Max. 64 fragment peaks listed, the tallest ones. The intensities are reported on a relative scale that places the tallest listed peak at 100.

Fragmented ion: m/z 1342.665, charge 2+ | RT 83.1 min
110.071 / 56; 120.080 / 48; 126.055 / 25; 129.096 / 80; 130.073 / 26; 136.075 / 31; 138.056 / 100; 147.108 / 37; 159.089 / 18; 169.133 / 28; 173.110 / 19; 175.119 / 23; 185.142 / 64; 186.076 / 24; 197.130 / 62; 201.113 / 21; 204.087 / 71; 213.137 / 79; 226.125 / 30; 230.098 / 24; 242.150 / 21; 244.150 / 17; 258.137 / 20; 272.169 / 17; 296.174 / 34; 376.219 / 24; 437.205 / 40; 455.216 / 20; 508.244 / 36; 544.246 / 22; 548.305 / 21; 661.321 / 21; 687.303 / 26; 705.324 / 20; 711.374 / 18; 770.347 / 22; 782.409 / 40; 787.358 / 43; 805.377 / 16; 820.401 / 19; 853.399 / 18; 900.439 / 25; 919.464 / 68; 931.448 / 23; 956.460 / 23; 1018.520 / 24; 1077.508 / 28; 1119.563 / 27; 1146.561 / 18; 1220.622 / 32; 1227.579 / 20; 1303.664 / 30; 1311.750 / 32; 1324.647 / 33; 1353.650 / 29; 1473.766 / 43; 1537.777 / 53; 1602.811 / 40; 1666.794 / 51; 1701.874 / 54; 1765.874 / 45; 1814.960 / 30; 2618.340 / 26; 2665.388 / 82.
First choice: VIN(deam)DNFTIVEGLM(ox)TTVHAYTATQK picked at isotope +1, 70%; alternatively VINDN(deam)FTIVEGLM(ox)TTVHAYTATQK picked at isotope +1, 20%
Measured neutral mass: 2683.315 Da (M+1 peak)
Fragment annotation for the leading candidate: imm. H at 110.071 | imm. F at 120.080 | imm. Y at 136.075 | y3 at 376.219 | internal YTAT at 437.205 | y5 at 548.305 | b6-17 at 687.303 | y6 at 711.374 | y7 at 782.409 | b7-18 at 787.358 | b7 at 805.377 | b8-18 at 900.439 | y8 at 919.464 | y9 at 1018.520 | y10 at 1119.563 | b10 at 1146.561 | y11 at 1220.622 | y22-17^2+ at 1227.579 | y12-64 at 1303.664 | y14-64 at 1473.766 | y14 at 1537.777 | y15-64 at 1602.811 | y15 at 1666.794 | y16-64 at 1701.874 | y16 at 1765.874 | y17-64 at 1814.960

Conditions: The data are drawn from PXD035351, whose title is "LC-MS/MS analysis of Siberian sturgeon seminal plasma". organism=Acipenser baerii. Recorded for this sample: material: seminal plasma; treatment: LH-RH injection. The enzyme used for digestion was trypsin. Data were collected on Orbitrap Exploris 480.